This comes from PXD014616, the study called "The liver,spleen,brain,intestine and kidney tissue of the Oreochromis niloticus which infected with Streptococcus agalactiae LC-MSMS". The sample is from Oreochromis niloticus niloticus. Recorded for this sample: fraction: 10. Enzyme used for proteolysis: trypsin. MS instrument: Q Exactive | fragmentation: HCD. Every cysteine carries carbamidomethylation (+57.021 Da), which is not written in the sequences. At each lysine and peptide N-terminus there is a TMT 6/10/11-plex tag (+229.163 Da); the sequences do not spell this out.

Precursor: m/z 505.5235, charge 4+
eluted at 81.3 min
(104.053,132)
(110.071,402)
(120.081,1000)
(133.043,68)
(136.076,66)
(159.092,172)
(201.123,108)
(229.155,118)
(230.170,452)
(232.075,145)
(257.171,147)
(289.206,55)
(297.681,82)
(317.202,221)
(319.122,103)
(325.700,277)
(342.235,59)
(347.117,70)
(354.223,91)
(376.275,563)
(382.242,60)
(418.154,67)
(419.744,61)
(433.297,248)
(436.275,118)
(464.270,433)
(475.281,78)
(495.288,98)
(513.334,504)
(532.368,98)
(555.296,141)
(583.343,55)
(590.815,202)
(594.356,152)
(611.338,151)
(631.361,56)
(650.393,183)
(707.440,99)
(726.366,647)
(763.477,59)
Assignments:
y1 376.275
y2 513.334
y2++ 257.171
y3 650.393
y3++ 325.700
y4 763.477
y4++ 382.242
y5++ 475.281
y6++ 555.296
y7++ 590.815
b1 317.202
b2 464.270
b3 611.338
b4 726.366
a1 289.206
a2 436.275
a3 583.343
int. AC 232.075
int. CW-CO 319.122
int. CW 347.117
int. ACW 418.154
H immonium 110.071
F immonium 120.081
C(cam) immonium 133.043
W immonium 159.092
cleaved tag 230.170
Best match: SFFDIACWLHHK - very strong
Modified residues: only the fixed ones | Chemical formula: C90[13C]8H141N21[15N]2O21S | Precursor mass error: +2.3 ppm | Intensity explained: 81% | Bonds covered: 11 of 11 | Neutral mass: 2018.065 Da | Cleavage: one end was not made by the enzyme | Order not shown by the fragments: none